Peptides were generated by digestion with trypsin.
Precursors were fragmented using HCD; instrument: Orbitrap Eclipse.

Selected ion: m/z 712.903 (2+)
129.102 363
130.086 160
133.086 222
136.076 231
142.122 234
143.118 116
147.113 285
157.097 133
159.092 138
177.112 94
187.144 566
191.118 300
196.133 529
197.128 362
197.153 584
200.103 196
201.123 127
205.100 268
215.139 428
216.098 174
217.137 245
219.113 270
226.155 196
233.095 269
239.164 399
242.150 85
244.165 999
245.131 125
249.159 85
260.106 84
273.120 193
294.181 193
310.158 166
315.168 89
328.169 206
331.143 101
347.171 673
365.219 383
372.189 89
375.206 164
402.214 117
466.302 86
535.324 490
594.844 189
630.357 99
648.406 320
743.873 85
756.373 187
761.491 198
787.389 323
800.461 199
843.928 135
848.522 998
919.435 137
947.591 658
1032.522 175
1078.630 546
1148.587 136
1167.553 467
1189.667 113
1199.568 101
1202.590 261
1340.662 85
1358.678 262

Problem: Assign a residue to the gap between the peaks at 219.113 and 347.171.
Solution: Gap: 128.058 | Match: glutamine (Q) | Residue mass: 128.059

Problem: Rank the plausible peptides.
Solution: FAQMVSLIGIAFK [99%]

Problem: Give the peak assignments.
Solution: y1+ = 147.113, y2+ = 294.181, y3+ = 365.219, y5+ = 535.324, y6+ = 648.406, y7+ = 761.491, y8+ = 848.522, y9+ = 947.591, y10+ = 1078.630, b2+ = 219.113, b3+ = 347.171, y1-H2O+ = 129.102, y1-NH3+ = 130.086, y11-NH3+ = 1189.667, y11-H2O++ = 594.844, y12-H2O++ = 630.357, a2+ = 191.118, GIA internal = 242.150, AQM internal = 331.143

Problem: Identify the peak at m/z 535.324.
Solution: That's y5+ at m/z 535.324, in other words the last 5 residues (GIAFK), charge 1+.